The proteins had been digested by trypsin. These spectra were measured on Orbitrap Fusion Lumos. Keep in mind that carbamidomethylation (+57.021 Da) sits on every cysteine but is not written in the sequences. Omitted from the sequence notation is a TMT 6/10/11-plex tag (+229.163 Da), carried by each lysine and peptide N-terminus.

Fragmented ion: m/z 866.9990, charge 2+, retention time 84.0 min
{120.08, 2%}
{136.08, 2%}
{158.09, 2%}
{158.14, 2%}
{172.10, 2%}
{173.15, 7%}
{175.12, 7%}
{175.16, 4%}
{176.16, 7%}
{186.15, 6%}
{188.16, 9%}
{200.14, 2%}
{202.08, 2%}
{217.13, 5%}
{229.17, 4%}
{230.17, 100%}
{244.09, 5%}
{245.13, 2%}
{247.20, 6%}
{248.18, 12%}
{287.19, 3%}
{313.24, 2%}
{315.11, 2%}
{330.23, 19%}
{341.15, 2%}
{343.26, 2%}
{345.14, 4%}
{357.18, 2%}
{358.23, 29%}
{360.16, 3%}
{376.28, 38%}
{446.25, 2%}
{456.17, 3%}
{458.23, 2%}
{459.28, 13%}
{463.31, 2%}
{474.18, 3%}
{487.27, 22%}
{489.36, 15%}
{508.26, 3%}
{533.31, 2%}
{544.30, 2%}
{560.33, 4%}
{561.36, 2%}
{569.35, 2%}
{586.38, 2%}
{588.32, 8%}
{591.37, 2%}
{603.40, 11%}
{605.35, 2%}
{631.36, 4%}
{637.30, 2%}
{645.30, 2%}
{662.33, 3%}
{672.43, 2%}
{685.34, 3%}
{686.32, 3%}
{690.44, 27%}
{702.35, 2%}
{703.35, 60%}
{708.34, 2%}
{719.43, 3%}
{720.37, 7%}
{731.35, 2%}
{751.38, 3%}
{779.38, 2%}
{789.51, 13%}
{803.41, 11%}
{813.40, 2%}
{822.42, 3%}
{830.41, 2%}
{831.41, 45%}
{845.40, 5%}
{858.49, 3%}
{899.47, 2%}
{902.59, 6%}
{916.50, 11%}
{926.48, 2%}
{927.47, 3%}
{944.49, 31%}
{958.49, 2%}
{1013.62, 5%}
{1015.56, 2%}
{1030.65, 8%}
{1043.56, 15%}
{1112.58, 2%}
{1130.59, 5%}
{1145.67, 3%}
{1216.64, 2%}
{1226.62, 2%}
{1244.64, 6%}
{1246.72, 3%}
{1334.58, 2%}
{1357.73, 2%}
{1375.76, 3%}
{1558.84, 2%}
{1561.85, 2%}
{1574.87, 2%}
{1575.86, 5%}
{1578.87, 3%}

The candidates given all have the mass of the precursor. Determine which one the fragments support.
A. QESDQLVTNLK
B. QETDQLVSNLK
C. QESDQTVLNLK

B, that is, QETDQLVSNLK. For the b and y ions, the match counts are 10 for A, 20 for B and 10 for C.

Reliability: confident
Matched peaks: {"SN internal": 202.08, "cleaved tag": 230.17, "DQ internal": 244.09, "a1": 330.23, "TDQ internal": 345.14, "DQL internal": 357.18, "b1": 358.23, "y1": 376.28, "TDQL internal": 458.23, "a2": 459.28, "ETDQ internal": 474.18, "b2": 487.27, "y2": 489.36, "a3": 560.33, "y3-NH3": 586.38, "b3": 588.32, "y3": 603.40, "y4-H2O": 672.43, "b4-H2O": 685.34, "b4-NH3": 686.32, "y4": 690.44, "b4": 703.35, "y5": 789.51, "a5": 803.41, "b5-H2O": 813.40, "b5": 831.41, "prec-NH3++": 858.49, "y6": 902.59, "a6": 916.50, "b6-H2O": 926.48, "b6-NH3": 927.47, "b6": 944.49, "y7-NH3": 1013.62, "a7": 1015.56, "y7": 1030.65, "b7": 1043.56, "b8-H2O": 1112.58, "b8": 1130.59, "y8": 1145.67, "a9": 1216.64, "b9-H2O": 1226.62, "b9": 1244.64, "y9": 1246.72, "b10": 1357.73, "y10": 1375.76}
Likely interfering peptide: YDEAASYIQSK, charge 2, m/z 866.96; its peaks: y2 463.31, b2 508.26, y3 591.37, b3 637.30, b4 708.34, b5 779.38